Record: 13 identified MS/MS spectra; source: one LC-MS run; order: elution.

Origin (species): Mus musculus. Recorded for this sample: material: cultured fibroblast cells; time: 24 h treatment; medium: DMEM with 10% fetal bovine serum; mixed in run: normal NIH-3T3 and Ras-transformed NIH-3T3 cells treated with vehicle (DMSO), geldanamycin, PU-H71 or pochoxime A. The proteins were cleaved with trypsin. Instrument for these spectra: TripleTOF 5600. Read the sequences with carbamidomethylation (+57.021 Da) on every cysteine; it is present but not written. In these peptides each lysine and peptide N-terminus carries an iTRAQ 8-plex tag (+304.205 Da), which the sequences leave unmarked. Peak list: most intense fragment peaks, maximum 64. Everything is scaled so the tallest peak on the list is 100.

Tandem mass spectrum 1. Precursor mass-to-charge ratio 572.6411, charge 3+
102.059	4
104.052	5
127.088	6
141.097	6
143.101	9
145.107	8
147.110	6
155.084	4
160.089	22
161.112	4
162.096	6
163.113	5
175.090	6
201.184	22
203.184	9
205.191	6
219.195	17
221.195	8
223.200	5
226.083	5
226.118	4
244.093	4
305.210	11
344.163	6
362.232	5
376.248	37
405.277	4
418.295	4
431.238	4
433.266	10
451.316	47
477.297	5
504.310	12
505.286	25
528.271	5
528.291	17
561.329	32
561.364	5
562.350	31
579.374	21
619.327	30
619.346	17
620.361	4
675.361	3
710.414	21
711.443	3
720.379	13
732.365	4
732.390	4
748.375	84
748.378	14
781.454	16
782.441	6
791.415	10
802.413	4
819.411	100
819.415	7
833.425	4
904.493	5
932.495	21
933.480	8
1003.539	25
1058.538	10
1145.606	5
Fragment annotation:
431.24: y5
528.29: y6 +P
675.36: y7 +F
732.39: y8 +G
833.43: y9 +T
1058.54: y12 +PGA
362.23: b1 +G
433.27: b2 +A
504.31: b3 +A
561.33: b4 +G
405.28: a2
305.21: intact tag
Match: GAAGPPGATGFPGAAGR
Confidence: good
Could also be: none in contention
Mods: only the fixed ones; Calculated mass: 1714.9058 Da; Intensity explained: 14%; Protein: Collagen alpha-1(I) chain (Col1a1, P11087); Organism: Mus musculus

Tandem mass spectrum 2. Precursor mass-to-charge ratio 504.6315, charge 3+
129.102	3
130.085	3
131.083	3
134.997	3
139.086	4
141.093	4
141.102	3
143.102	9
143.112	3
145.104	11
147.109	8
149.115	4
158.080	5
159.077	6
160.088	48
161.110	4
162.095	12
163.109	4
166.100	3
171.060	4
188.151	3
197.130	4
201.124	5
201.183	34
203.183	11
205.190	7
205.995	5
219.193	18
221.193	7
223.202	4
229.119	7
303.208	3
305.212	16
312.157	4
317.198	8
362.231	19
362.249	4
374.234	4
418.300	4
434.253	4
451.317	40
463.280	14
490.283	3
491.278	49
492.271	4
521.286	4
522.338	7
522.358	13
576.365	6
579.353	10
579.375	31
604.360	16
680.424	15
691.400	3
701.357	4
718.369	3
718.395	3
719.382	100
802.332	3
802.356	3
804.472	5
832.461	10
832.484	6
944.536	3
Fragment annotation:
451.32: y1 +K
522.36: y2 +A
579.38: y3 +G
680.42: y4 +T
362.23: b1 +G
491.28: b2 +E
604.36: b3 +L
719.38: b4 +D
832.46: b5 +L
463.28: a2
576.37: a3
804.47: a5
159.08: internal TG
201.12: internal LD-CO
229.12: internal LD
305.21: intact tag
Match: GELDLTGAK
Confidence: firm
Could also be: none in contention
Mods: only the fixed ones; Calculated mass: 1510.8816 Da; Intensity explained: 52%; Protein: General transcription factor IIF subunit 2 (Gtf2f2, Q8R0A0); Organism: Mus musculus

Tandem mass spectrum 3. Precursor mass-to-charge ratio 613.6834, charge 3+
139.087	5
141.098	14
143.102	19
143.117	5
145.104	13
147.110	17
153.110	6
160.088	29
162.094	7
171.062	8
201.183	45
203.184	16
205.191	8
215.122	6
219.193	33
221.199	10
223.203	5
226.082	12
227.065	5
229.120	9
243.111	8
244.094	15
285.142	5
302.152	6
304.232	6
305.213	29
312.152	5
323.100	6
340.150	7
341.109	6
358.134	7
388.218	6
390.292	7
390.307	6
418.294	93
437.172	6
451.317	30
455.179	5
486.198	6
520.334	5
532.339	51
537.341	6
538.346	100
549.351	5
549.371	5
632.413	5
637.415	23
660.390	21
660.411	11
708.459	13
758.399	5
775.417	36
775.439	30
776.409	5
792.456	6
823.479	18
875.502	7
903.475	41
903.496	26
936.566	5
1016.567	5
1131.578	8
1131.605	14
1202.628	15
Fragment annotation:
451.32: y1 +K
538.35: y2 +S
637.42: y3 +V
708.46: y4 +A
823.48: y5 +D
936.57: y6 +L
418.29: b1 +L
532.34: b2 +N
660.39: b3 +Q
775.42: b4 +D
903.48: b5 +Q
1016.57: b6 +L
1131.61: b7 +D
1202.63: b8 +A
520.33: y2-H2O
758.40: b4-NH3
390.31: a1
244.09: internal QD
358.13: internal NQD
305.21: intact tag
Match: LNQDQLDAVSK
Confidence: firm
Could also be: none in contention
Mods: only the fixed ones; Calculated mass: 1838.0359 Da; Intensity explained: 53%; Protein: Caprin-1 (Caprin1, Q60865); Organism: Mus musculus

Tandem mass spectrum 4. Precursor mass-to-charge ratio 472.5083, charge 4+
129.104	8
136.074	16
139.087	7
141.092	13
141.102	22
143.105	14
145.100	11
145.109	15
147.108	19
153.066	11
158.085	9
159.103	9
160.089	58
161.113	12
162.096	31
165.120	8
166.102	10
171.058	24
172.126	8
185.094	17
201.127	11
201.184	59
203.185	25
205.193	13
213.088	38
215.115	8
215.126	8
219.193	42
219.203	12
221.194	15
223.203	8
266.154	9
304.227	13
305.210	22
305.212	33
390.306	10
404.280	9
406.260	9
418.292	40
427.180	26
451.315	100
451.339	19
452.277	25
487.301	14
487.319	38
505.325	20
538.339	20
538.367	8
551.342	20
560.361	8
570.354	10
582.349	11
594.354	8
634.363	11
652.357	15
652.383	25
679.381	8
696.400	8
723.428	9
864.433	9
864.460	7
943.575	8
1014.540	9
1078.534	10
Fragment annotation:
451.32: y1 +K
582.35: y2 +M
696.40: y3 +N
418.29: b1 +I
505.33: b2 +S
652.36: b3 +M[+15.9949]
864.43: b5 +PD
1078.53: b7 +VD
679.38: y3-NH3
487.32: b2-H2O
427.18: internal PDVD
305.21: intact tag
Match: ISM[+15.9949]PDVDLNMK
Confidence: firm
Could also be: none in contention
Mods: oxidation on M3; Calculated mass: 1886.0103 Da; Intensity explained: 27%; Protein: AHNAK nucleoprotein (Ahnak, E9Q616); Organism: Mus musculus

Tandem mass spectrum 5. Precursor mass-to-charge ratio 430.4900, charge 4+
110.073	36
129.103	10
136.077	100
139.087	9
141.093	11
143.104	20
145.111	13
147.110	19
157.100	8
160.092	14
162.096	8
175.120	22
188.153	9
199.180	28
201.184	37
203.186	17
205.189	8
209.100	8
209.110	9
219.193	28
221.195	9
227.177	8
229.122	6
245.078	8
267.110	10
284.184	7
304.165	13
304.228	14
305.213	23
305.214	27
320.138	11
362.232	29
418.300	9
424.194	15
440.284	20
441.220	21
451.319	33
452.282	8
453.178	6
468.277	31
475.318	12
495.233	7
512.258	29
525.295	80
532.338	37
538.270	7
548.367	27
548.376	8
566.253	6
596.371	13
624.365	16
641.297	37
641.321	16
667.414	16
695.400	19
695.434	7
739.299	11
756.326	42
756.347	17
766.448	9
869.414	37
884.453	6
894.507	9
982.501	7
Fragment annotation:
175.12: y1 +R
304.17: y2 +E
441.22: y3 +H
512.26: y4 +A
641.30: y5 +E
756.33: y6 +D
869.41: y7 +L
982.50: y8 +I
468.28: b1 +Y
525.30: b2 +G
624.37: b3 +V
424.19: y3-NH3
495.23: y4-NH3
739.30: y6-NH3
440.28: a1
596.37: a3
199.18: internal II-CO
227.18: internal II
245.08: internal DE
267.11: internal HE
110.07: imm(H)
136.08: imm(Y)
305.21: intact tag
Match: YGVIILDEAHER
Confidence: firm
Could also be: none in contention
Mods: only the fixed ones; Calculated mass: 1717.9306 Da; Intensity explained: 51%; Protein: ATP-dependent RNA helicase DHX15 (Dhx15, O35286); Organism: Mus musculus

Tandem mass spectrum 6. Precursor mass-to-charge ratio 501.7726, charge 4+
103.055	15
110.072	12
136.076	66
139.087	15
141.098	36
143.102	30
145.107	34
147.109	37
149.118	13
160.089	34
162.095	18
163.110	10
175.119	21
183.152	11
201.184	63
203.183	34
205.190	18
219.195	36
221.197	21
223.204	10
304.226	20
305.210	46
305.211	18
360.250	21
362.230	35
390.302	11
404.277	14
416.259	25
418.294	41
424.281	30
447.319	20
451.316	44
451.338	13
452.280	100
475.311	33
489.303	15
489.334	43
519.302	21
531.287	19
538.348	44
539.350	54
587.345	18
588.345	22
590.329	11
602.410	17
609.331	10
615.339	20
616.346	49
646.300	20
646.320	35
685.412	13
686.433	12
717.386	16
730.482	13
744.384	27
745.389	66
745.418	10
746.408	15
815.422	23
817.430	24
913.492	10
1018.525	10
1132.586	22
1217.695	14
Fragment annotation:
175.12: y1 +R
416.26: y3 +LQ
531.29: y4 +D
646.32: y5 +D
404.28: b1 +V
519.30: b2 +D
1132.59: b7
305.21: intact tag
Match: VDVERDNLIDDLQR
Confidence: good
Could also be: none in contention
Mods: only the fixed ones; Calculated mass: 2003.0590 Da; Intensity explained: 11%; Protein: Desmin (Des, P31001); Organism: Mus musculus

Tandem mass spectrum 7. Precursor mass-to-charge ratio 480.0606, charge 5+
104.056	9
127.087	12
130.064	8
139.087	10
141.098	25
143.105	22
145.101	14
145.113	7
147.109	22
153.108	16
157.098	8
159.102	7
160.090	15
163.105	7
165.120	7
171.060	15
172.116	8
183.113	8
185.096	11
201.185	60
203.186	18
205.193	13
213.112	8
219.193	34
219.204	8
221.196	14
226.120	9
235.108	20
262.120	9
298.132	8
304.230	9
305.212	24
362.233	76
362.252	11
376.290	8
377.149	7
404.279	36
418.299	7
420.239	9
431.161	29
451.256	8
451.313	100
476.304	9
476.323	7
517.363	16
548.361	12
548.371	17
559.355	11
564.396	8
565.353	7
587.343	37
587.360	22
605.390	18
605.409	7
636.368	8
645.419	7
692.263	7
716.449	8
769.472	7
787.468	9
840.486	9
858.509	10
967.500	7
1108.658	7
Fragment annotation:
451.31: y1 +K
548.37: y2 +P
605.39: y3 +G
362.23: b1 +G
587.34: b3 +PQ
787.47: b5 +IS
858.51: b6 +A
840.49: b6-H2O
559.36: a3
431.16: internal PSMD
305.21: intact tag
Match: GPQISAPSMDFNLEGPK
Confidence: good
Could also be: none in contention
Mods: only the fixed ones; Calculated mass: 2395.2667 Da; Intensity explained: 34%; Protein: AHNAK nucleoprotein (Ahnak, E9Q616); Organism: Mus musculus

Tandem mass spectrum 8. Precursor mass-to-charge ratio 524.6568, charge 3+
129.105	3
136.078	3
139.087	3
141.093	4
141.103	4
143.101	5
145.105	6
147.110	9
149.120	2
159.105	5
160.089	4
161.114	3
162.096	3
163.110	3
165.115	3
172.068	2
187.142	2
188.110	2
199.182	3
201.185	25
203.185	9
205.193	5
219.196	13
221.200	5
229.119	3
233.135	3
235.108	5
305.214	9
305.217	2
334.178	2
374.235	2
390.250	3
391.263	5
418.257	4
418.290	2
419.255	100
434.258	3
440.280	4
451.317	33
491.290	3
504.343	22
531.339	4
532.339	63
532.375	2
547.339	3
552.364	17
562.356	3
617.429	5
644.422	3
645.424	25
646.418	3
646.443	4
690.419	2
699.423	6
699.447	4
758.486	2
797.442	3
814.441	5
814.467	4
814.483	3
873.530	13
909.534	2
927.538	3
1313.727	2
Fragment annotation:
451.32: y1 +K
552.36: y2 +T
699.42: y3 +F
814.47: y4 +D
927.54: y5 +I
419.26: b1 +N
532.34: b2 +I
645.42: b3 +L
873.53: b5 +ID
797.44: y4-NH3
909.53: y5-H2O
391.26: a1
504.34: a2
617.43: a3
229.12: internal ID
305.21: intact tag
Match: NILIDFTK
Confidence: firm
Could also be: none in contention
Mods: only the fixed ones; Calculated mass: 1570.9544 Da; Intensity explained: 61%

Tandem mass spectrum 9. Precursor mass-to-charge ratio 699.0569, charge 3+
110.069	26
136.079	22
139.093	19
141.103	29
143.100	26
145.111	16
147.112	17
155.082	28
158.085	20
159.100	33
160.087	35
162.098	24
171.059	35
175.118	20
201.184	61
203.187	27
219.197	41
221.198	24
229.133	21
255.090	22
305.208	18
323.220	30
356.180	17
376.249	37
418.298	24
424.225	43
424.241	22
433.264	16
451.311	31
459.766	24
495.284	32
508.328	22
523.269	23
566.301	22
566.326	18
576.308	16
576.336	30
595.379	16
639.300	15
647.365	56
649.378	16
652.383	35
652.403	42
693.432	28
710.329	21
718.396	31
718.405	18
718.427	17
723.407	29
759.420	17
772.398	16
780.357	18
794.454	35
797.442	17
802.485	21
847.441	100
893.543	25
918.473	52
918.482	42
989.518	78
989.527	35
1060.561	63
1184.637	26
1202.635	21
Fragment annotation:
451.31: y1 +K
595.38: y3 +SG
652.40: y4 +G
794.45: y6 +AA
893.54: y7 +V
376.25: b1 +A
576.34: b3 +AE
647.37: b4 +A
718.41: b5 +A
847.44: b6 +E
918.48: b7 +A
989.52: b8 +A
1060.56: b9 +A
1202.64: b11 +AA
1184.64: b11-H2O
Match: AAEAAEAAAAAVAAGSGK
Confidence: firm
Could also be: none in contention
Mods: only the fixed ones; Calculated mass: 2094.1531 Da; Intensity explained: 33%; Protein: Zinc finger TRAF-type-containing protein 1 (Zftraf1, P0DW87); Organism: Mus musculus

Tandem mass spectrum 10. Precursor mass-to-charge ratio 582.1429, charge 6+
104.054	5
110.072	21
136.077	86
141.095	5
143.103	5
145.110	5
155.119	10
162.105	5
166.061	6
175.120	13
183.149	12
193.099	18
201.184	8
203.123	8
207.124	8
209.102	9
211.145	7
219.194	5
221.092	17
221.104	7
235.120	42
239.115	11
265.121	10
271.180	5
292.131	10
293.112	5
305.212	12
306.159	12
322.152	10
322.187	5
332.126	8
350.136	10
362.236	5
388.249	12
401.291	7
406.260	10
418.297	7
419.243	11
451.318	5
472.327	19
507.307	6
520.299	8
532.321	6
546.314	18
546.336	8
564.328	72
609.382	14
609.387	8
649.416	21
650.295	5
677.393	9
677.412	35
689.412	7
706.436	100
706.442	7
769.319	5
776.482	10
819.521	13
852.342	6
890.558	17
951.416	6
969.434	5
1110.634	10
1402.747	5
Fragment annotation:
175.12: y1 +R
401.29: y3 +IL
472.33: y4 +A
609.38: y5 +H
706.44: y6 +P
819.52: y7 +L
890.56: y8 +A
1110.63: y10 +GY
1402.75: y12 +YE
406.26: b1 +T
507.31: b2 +T
564.33: b3 +G
677.41: b4 +I
776.48: b5 +V
271.18: y2-NH3
689.41: y6-NH3
546.31: b3-H2O
649.42: a4
183.15: internal PI-CO
193.10: internal GY-CO
207.12: internal PH-CO
209.10: internal HA
211.15: internal PI
221.09: internal GY
221.10: internal TH-H2O
235.12: internal PH
239.12: internal TH
292.13: internal GYA
293.11: internal YE
306.16: internal PHA
322.19: internal HAI
332.13: internal YEG-H2O
350.14: internal YEG
419.24: internal ALPH
532.32: internal PHAIL
104.05: imm(M)
110.07: imm(H)
136.08: imm(Y)
305.21: intact tag
Match: TTGIVMDSGDGVTHTVPIYEGYALPHAILR
Confidence: good
Could also be: none in contention
Mods: only the fixed ones; Calculated mass: 3486.8124 Da; Intensity explained: 80%

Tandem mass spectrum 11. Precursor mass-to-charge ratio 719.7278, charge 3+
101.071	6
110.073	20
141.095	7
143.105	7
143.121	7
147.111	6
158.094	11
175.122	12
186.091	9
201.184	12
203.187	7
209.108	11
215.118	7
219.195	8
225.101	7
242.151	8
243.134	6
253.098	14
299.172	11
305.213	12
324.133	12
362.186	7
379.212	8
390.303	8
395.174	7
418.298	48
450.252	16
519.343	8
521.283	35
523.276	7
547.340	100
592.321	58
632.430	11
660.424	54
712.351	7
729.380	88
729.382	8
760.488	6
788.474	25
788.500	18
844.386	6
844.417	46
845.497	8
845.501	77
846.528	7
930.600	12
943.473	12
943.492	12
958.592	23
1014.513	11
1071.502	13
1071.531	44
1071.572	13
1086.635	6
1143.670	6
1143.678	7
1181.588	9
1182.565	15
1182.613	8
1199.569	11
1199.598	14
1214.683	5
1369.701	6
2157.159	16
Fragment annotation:
175.12: y1 +R
379.21: y3 +FG
450.25: y4 +A
521.28: y5 +A
592.32: y6 +A
729.38: y7 +H
844.42: y8 +D
943.47: y9 +V
1014.51: y10 +A
1071.53: y11 +G
1199.60: y12 +Q
1369.70: y14 +GI
418.30: b1 +L
547.34: b2 +E
660.42: b3 +L
788.47: b4 +Q
845.50: b5 +G
958.59: b6 +I
1086.64: b7 +Q
1143.67: b8 +G
158.09: y1-NH3
215.12: y2-NH3
362.19: y3-NH3
712.35: y7-NH3
1181.59: y12-H2O
1182.57: y12-NH3
390.30: a1
519.34: a2
632.43: a3
760.49: a4
930.60: a6
242.15: internal LQ
243.13: internal EL
299.17: internal LQG
324.13: internal DHA
101.07: imm(Q)
110.07: imm(H)
305.21: intact tag
Match: LELQGIQGAVDHAAAFGR
Confidence: firm
Could also be: none in contention
Mods: only the fixed ones; Calculated mass: 2156.1645 Da; Intensity explained: 78%; Protein: Glyoxalase domain-containing protein 4 (Glod4, Q9CPV4); Organism: Mus musculus

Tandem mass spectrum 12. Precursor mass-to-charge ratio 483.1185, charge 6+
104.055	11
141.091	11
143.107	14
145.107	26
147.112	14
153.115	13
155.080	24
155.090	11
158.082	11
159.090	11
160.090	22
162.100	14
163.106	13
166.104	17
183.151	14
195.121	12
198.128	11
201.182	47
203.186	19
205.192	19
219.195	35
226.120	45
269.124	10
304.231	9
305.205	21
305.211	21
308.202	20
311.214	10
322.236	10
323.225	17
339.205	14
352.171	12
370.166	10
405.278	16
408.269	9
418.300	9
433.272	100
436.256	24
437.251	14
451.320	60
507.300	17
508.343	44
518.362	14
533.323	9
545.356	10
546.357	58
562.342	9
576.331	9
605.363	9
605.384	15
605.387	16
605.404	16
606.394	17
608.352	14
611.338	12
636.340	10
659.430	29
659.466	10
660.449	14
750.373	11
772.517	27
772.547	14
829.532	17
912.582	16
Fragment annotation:
451.32: y1 +K
508.34: y2 +G
605.39: y3 +P
408.27: y5++ +PL
912.58: y6 +P
433.27: b1 +Q
546.36: b2 +I
659.43: b3 +L
772.52: b4 +L
829.53: b5 +G
405.28: a1
518.36: a2
226.12: internal PGA
269.12: internal GPN
339.21: internal PGAL
436.26: internal PGALP
104.06: imm(M)
305.21: intact tag
Match: QILLGPNTGLSGGMPGALPPLPGK
Confidence: good
Could also be: none in contention
Mods: only the fixed ones; Calculated mass: 2892.6720 Da; Intensity explained: 44%; Protein: Mitochondrial import receptor subunit TOM22 homolog (Tomm22, Q9CPQ3); Organism: Mus musculus

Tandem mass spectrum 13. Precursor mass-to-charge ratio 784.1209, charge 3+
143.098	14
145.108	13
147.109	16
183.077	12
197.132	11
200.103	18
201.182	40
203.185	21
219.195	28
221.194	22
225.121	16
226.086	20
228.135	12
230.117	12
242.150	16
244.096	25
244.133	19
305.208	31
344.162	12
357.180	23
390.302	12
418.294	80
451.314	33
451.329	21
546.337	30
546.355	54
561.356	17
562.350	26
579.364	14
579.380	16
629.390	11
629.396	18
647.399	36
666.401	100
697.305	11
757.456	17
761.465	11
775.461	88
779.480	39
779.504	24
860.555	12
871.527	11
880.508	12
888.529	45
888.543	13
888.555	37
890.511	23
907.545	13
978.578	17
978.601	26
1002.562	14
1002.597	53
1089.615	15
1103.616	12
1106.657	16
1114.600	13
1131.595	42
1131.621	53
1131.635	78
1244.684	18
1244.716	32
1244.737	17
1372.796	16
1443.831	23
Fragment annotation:
451.31: y1 +K
579.38: y2 +Q
666.40: y3 +S
779.50: y4 +L
907.55: y5 +Q
978.58: y6 +A
1106.66: y7 +Q
418.29: b1 +L
546.36: b2 +Q
647.40: b3 +T
775.46: b4 +Q
888.54: b5 +L
1002.60: b6 +N
1131.64: b7 +E
1244.72: b8 +L
1372.80: b9 +Q
1443.83: b10 +A
562.35: y2-NH3
890.51: y5-NH3
1089.62: y7-NH3
629.39: b3-H2O
757.46: b4-H2O
871.53: b5-NH3
1114.60: b7-NH3
390.30: a1
860.56: a5
200.10: internal QA
228.14: internal LN
242.15: internal QL
Match: LQTQLNELQAQLSQK
Confidence: firm
Could also be: none in contention
Mods: only the fixed ones; Calculated mass: 2349.3477 Da; Intensity explained: 53%; Protein: Nuclear mitotic apparatus protein 1 (Numa1, E9Q7G0); Organism: Mus musculus